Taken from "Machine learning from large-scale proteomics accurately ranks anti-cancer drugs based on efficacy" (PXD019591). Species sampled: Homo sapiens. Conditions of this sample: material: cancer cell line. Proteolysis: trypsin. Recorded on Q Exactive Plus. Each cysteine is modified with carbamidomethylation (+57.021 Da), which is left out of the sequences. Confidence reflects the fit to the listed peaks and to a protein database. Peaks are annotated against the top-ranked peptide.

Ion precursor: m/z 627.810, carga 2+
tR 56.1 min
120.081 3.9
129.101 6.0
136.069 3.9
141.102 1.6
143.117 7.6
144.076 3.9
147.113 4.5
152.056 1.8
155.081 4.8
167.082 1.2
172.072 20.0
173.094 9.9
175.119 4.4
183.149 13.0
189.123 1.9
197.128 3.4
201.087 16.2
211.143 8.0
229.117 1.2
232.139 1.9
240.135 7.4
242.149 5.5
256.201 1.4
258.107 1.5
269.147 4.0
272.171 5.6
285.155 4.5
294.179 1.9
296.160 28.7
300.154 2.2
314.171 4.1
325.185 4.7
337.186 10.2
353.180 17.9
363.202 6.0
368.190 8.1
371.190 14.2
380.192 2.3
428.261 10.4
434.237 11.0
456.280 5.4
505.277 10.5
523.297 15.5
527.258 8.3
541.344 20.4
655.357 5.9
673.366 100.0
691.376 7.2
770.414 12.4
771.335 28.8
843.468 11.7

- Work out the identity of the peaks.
  120.08 -> F immonium, 129.10 -> y1-H2O, 147.11 -> y1, 173.09 -> a2, 183.15 -> int IP-CO, 201.09 -> b2, 211.14 -> int IP, 240.14 -> int PAA, 242.15 -> int ALG, 294.18 -> y2, 296.16 -> b3-H2O, 314.17 -> b3, 337.19 -> y7-H3PO4^2+, 353.18 -> b4-H2O, 363.20 -> y3-H3PO4, 371.19 -> b4, 434.24 -> y4-H3PO4, 505.28 -> y5-H3PO4, 673.37 -> y7-H3PO4, 771.34 -> y7, 843.47 -> y9-H3PO4

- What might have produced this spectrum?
  EALGIPAAAS[Phospho]FK
Estimated confidence: near certain

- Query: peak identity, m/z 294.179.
  The ion at m/z 294.179 is y2, corresponding to the last 2 residues (FK), charge 1+.

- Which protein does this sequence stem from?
  Bifunctional purine biosynthesis protein ATIC (ATIC, P31939), residues 255 to 266.